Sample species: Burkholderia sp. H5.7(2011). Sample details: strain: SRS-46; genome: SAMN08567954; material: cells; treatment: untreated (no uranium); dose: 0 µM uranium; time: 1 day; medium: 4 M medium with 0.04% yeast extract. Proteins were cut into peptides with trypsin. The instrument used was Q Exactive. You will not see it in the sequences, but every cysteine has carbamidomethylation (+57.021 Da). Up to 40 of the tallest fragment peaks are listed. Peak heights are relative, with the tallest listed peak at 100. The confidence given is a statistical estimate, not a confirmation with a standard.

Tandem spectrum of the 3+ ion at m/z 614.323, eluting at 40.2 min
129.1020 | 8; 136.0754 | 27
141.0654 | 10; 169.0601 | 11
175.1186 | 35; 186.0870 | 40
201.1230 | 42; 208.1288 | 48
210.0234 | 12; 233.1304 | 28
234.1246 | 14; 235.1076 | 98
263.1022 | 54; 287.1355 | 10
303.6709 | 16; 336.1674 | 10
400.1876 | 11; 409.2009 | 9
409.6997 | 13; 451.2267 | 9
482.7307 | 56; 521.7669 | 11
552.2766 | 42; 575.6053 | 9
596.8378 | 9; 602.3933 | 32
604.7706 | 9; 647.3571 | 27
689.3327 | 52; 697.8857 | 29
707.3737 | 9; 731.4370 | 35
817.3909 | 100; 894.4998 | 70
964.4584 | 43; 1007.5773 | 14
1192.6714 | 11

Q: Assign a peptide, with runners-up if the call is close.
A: ANNFTTGQIYESVIRK [high]

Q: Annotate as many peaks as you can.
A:
  602.3933 y5
  731.4370 y6
  894.4998 y7
  1007.5773 y8
  1192.6714 y10
  596.8378 y10++
  647.3571 y11++
  697.8857 y12++
  186.0870 b2
  129.1020 y1-H2O
  169.0601 b2-NH3
  287.1355 int. TGQ
  136.0754 imm. Y

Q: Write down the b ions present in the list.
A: b2.